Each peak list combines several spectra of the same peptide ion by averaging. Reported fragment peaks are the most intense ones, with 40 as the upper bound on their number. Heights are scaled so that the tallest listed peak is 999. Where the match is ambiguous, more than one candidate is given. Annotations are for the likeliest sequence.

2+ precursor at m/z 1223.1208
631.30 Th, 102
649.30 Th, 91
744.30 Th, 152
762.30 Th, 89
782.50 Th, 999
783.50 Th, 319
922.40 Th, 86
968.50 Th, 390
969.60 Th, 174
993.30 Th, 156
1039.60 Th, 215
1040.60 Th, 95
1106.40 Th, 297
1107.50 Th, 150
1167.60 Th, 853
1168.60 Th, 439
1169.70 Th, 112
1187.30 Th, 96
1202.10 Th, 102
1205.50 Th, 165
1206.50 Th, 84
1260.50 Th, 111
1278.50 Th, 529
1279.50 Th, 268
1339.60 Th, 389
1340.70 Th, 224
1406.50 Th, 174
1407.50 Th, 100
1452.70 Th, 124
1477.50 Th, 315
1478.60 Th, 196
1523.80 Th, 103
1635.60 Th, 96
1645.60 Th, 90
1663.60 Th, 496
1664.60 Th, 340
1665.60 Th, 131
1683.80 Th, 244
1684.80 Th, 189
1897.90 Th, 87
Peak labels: 782.50 [y7], 968.50 [y8], 1039.60 [y9], 1167.60 [y11], 1339.60 [y13], 1452.70 [y14], 1523.80 [y15], 1683.80 [y16], 1897.90 [y18], 649.30 [b6], 762.30 [b7], 922.40 [b8], 993.30 [b9], 1106.40 [b10], 1278.50 [b12], 1406.50 [b14], 1477.50 [b15], 1663.60 [b16], 744.30 [b7-H2O], 1260.50 [b12-H2O], 1645.60 [b16-H2O], 783.50 [y7 isotope], 969.60 [y8 isotope], 1040.60 [y9 isotope], 1107.50 [b10 isotope], 1168.60 [y11 isotope], 1279.50 [b12 isotope], 1340.70 [y13 isotope], 1407.50 [b14 isotope], 1478.60 [b15 isotope], 1664.60 [b16 isotope], 1684.80 [y16 isotope]
Assignment: Q[Gln->pyro-Glu]IEGHTIC[Carbamidomethyl]ALGDGAAWPVQGLIR
Confidence: probable
PTMs: cyclisation to pyroglutamate on Q1 and carbamidomethylation on C8; Elemental formula: C108H169N31O32S; Monoisotopic mass: 2444.2271 Da

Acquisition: The sample is from Rattus norvegicus. How were the ions fragmented? By CID. The fragment scans are low resolution (about ±0.5 m/z).